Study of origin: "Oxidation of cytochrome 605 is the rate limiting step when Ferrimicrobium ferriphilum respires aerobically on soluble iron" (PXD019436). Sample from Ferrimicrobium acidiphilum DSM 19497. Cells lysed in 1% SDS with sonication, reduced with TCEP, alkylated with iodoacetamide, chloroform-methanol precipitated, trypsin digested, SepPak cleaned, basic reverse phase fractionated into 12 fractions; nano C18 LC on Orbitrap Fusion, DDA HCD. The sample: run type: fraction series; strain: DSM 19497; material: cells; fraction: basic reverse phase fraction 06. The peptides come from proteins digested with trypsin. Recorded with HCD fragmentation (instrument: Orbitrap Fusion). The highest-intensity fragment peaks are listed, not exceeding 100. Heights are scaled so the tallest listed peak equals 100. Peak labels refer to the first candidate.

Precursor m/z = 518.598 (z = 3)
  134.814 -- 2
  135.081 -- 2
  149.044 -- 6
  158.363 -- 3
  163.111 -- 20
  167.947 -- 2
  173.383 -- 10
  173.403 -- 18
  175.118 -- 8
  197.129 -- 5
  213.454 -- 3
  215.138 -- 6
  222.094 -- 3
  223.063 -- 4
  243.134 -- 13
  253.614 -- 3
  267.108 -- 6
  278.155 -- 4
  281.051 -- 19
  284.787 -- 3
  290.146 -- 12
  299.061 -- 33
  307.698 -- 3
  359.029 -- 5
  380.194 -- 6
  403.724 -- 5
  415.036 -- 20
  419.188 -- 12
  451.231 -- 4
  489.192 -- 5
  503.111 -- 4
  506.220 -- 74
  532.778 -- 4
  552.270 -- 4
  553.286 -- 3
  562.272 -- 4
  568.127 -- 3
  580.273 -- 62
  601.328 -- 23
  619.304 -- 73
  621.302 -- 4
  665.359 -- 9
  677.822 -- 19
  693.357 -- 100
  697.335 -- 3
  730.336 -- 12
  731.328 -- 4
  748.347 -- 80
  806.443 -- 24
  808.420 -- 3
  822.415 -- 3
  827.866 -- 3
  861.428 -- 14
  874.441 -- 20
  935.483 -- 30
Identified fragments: [(175.118, "y1 +R"), (290.146, "y2 +D"), (419.188, "y3 +E"), (506.220, "y4 +S"), (253.614, "y4(2+)"), (619.304, "y5 +I"), (748.347, "y6 +E"), (861.428, "y7 +L"), (267.108, "b2 +HQ[Deamidated]"), (380.194, "b3 +L"), (451.231, "b4 +A"), (580.273, "b5 +E"), (693.357, "b6 +I"), (806.443, "b7 +L"), (403.724, "b7(2+)"), (935.483, "b8 +E"), (489.192, "y4-NH3"), (730.336, "y6-H2O"), (665.359, "a6"), (215.138, "int Q[Deamidated]L-CO"), (243.134, "int Q[Deamidated]L")]
Putative peptide: HQ[Deamidated]LAEILEISEDR (very strong, 98%)
PTMs: deamidation on Q2
Formula: C66H108N18O25
Theoretical neutral mass: 1552.7733 Da
Share of listed intensity explained: 67%
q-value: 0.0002
Order not fixed by the main ion series: H1-Q2